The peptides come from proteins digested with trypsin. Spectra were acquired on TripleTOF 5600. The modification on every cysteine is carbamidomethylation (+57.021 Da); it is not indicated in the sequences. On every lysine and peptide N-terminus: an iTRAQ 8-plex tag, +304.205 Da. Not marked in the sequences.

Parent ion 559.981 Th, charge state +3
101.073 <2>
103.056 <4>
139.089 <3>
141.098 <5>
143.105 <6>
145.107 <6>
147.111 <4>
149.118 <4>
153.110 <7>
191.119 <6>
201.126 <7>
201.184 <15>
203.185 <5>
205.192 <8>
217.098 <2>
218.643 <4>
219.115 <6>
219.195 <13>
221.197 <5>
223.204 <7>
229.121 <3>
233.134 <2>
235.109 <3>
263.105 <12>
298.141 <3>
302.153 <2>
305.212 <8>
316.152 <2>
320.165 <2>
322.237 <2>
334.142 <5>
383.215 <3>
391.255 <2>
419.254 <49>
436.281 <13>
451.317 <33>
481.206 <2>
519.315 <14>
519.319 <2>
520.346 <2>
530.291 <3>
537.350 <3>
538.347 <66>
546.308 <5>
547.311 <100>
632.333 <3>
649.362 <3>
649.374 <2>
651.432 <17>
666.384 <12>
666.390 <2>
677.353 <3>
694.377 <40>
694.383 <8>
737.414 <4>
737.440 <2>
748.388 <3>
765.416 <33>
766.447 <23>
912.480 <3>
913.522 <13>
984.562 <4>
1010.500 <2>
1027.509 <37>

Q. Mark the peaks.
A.
y1 451.32
y2 538.35
y3 651.43
y5 913.52
y6 984.56
b1 419.25
b2 547.31
b3 694.38
b4 765.42
b5 912.48
b6 1027.51
b2-NH3 530.29
b3-NH3 677.35
b4-NH3 748.39
a1 391.26
a2 519.32
a3 666.39
FAFD internal 481.21
intact tag 305.21

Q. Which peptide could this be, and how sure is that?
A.
1. NQFAFDLSK (high)

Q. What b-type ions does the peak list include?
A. b1, b2, b3, b4, b5 and b6.